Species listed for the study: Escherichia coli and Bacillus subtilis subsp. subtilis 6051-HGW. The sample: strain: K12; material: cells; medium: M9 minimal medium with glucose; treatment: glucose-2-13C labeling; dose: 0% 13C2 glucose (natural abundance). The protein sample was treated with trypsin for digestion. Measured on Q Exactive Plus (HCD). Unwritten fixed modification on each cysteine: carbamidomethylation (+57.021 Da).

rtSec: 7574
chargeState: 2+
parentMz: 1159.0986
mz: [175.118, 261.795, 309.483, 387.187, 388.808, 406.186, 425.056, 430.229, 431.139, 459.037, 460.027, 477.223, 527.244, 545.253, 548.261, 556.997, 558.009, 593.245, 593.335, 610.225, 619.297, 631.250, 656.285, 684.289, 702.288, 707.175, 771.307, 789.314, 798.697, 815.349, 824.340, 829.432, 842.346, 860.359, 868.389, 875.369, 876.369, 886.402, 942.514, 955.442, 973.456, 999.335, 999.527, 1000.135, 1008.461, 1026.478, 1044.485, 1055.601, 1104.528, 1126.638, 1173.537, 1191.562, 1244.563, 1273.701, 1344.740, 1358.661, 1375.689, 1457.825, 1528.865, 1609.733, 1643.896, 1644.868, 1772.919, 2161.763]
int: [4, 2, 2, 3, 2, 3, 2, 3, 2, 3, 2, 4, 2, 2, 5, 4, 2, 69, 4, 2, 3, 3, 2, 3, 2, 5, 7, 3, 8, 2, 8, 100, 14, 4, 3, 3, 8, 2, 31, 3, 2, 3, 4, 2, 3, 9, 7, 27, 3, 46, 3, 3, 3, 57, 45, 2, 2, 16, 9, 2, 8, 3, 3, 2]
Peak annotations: y1 175.118 | y3 406.186 | y4 477.223 | y5 548.261 | y6 619.297 | y8 829.432 | y9 942.514 | y10 1055.601 | y11 1126.638 | y12 1273.701 | y13 1344.740 | y14 1457.825 | y15 1528.865 | y16 1643.896 | y17 1772.919 | b5 430.229 | b6 545.253 | b8 789.314 | b9 860.359 | b10 973.456 | b11 1044.485 | b12 1191.562 | b14 1375.689 | b6-H2O 527.244 | b7-H2O 656.285 | b8-H2O 771.307 | b9-H2O 842.346 | b10-H2O 955.442 | b11-H2O 1026.478 | b12-H2O 1173.537 | b13-H2O 1244.563 | int. TGLD 387.187 | int. DEDA 431.139
Match: SATGLDEDALAFALLPLAAACAR - confident, 99%
PTMs: only the fixed ones
Molecular formula: C101H165N27O33S
Calculated mass: 2316.1784 Da
Share of listed intensity explained: 72%
Backbone bonds with an ion: 16 of 22
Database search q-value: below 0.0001
Species: Escherichia coli
Neutral mass: 2316.183 Da